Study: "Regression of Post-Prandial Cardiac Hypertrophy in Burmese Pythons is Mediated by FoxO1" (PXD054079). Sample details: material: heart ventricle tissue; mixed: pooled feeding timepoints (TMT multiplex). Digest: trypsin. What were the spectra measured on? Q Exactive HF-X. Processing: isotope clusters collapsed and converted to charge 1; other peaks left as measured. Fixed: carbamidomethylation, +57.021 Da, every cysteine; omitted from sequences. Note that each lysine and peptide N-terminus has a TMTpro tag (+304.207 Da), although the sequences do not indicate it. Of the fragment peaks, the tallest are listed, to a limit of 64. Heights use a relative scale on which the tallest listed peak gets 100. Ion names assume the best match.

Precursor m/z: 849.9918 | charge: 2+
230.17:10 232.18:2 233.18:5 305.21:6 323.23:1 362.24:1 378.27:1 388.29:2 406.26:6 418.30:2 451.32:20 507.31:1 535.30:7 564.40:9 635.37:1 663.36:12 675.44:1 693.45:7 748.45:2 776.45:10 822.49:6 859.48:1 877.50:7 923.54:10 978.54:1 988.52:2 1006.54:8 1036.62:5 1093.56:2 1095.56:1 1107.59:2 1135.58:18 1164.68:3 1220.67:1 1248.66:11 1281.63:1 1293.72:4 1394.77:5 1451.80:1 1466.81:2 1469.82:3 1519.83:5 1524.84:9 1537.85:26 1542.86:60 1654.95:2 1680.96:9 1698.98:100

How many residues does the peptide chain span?
The peptide is 9 residues long.

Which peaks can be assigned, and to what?
305.21 (whole tag) | 378.27 (a1) | 406.26 (b1) | 451.32 (y1) | 507.31 (a2) | 535.30 (b2) | 564.40 (y2) | 635.37 (a3) | 663.36 (b3) | 675.44 (y3-18) | 693.45 (y3) | 748.45 (a4) | 776.45 (b4) | 822.49 (y4) | 859.48 (b5-18) | 877.50 (b5) | 923.54 (y5) | 978.54 (a6) | 988.52 (b6-18) | 1006.54 (b6) | 1036.62 (y6) | 1107.59 (a7) | 1135.58 (b7) | 1164.68 (y7) | 1220.67 (a8) | 1248.66 (b8) | 1293.72 (y8) | 1698.98 (precursor)

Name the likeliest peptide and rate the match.
TEQLTEEIK (99%)